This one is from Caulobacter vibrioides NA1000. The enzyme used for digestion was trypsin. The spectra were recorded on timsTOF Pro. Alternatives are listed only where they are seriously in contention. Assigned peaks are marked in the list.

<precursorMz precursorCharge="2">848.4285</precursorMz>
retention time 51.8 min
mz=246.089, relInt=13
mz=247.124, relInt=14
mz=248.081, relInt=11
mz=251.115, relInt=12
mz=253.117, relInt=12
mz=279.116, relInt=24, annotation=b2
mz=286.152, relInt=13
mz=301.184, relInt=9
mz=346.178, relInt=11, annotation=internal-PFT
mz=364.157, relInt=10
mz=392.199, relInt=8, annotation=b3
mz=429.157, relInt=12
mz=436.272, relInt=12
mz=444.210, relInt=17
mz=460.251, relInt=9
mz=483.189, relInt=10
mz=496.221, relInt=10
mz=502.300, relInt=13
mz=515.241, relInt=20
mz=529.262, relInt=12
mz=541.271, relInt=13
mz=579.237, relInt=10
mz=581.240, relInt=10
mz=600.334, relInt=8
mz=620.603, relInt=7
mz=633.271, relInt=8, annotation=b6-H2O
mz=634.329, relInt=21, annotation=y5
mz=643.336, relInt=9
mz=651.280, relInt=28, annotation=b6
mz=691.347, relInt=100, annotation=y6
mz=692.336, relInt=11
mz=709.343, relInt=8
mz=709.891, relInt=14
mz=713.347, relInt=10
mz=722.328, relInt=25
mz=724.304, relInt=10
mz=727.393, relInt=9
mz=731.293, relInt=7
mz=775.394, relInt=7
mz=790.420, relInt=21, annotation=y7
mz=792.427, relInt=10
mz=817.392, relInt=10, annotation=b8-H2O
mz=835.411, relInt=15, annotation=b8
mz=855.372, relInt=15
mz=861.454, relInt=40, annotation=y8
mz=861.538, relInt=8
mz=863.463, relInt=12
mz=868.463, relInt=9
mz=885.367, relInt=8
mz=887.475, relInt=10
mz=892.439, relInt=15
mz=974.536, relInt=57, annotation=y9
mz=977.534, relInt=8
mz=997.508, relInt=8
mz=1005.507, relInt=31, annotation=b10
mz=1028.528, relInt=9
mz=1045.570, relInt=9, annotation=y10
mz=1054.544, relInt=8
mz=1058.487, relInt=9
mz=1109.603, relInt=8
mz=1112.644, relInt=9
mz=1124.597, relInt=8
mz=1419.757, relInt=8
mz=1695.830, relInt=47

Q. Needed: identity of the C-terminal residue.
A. Arginine [R].

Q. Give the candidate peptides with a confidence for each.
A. MFLGSDALAVGPFTNR
Probability correct: 0.99

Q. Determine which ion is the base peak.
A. m/z 691.347 represents y6, namely the last 6 residues (GPFTNR), charge 1+.

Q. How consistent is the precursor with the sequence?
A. Calculated m/z: 848.4298; error: -1.5 ppm.